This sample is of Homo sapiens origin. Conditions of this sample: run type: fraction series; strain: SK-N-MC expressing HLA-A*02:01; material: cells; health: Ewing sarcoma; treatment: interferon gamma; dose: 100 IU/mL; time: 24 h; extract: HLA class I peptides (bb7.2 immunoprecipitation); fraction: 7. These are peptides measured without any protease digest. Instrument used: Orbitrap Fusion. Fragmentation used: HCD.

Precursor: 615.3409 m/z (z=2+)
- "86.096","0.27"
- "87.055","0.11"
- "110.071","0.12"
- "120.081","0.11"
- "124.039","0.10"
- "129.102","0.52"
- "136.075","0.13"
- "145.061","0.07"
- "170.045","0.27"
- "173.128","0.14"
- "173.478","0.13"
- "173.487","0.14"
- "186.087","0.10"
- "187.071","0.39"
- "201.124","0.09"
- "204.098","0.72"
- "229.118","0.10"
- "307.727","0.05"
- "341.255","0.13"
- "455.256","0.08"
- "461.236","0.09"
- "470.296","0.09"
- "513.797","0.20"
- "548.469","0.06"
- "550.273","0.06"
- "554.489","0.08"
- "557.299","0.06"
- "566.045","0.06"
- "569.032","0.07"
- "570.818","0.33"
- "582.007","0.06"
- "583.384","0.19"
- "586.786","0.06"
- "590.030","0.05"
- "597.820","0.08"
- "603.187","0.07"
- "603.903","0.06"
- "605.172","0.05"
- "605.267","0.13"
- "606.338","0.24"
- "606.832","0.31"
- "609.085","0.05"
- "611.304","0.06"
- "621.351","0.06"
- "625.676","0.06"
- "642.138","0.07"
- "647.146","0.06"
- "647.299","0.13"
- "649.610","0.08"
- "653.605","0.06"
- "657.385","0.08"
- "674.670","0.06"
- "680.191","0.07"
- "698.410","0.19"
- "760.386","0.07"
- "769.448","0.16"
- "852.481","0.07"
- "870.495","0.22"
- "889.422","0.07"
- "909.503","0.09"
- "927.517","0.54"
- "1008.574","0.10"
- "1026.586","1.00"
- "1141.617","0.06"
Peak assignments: b10 (1026.586); y2 (204.098); b9 (927.517); y2-NH3 (187.071); b11²⁺ (570.818); parent-NH3²⁺ (606.832); immonium L/I (86.096); parent-H2O²⁺ (606.338); b8 (870.495); b10²⁺ (513.797); b5 (583.384); b6 (698.410); b7 (769.448); y7 (647.299); b3 (341.255); immonium N (87.055); internal VE (229.118); y2-H2O (186.087); b10-H2O (1008.574); b4 (470.296); b9-H2O (909.503); internal VE-CO (201.124); y5 (461.236); b9-H2O²⁺ (455.256); y8 (760.386); y9 (889.422); b8-H2O (852.481)
Peptide candidates: {"KLVELDATGVNA": 0.99}
PTMs: none; Calculated monoisotopic mass: 1228.6663 Da; Error: +0.8 ppm; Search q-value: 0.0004; Protein: Protein zyg-11 homolog B (ZYG11B, Q9C0D3); Location: 106-117; Neutral mass: 1228.667 Da; Residues the ladder does not order: K1-V3